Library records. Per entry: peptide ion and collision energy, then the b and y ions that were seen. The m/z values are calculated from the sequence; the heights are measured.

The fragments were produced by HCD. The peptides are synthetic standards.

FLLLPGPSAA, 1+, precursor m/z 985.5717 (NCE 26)
m=261.160;h=6 <b2>
m=345.177;h=6 <y4>
m=374.244;h=13 <b3>
m=402.198;h=2 <y5>
m=487.328;h=2 <b4>
m=499.251;h=100 <y6>
m=612.335;h=10 <y7>
m=641.402;h=1 <b6>
m=896.524;h=2 <b9>

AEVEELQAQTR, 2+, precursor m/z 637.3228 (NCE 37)
m=175.119;h=15 <y1>
m=201.087;h=100 <b2>
m=276.167;h=12 <y2>
m=300.155;h=14 <b3>
m=404.225;h=14 <y3>
m=429.198;h=6 <b4>
m=475.262;h=40 <y4>
m=558.241;h=2 <b5>
m=603.321;h=47 <y5>
m=716.405;h=46 <y6>
m=845.448;h=48 <y7>
m=974.490;h=49 <y8>
m=1073.559;h=21 <y9>

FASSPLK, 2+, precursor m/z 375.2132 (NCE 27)
m=147.113;h=14 <y1>
m=219.113;h=26 <b2>
m=260.197;h=10 <y2>
m=306.145;h=2 <b3>
m=357.250;h=43 <y3>
m=444.282;h=10 <y4>
m=531.314;h=100 <y5>
m=602.351;h=84 <y6>

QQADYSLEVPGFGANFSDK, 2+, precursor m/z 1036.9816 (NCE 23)
m=257.124;h=4 <b2>
m=328.162;h=3 <b3>
m=349.172;h=1 <y3>
m=443.188;h=3 <b4>
m=606.252;h=4 <b5>
m=610.283;h=3 <y5>
m=693.284;h=3 <b6>
m=738.342;h=7 <y7>
m=806.368;h=4 <b7>
m=935.411;h=8 <b8>
m=942.432;h=3 <y9>
m=1034.479;h=29 <b9>
m=1039.484;h=100 <y10>
m=1138.553;h=15 <y11>
m=1267.595;h=10 <y12>
m=1380.679;h=4 <y13>
m=1467.711;h=6 <y14>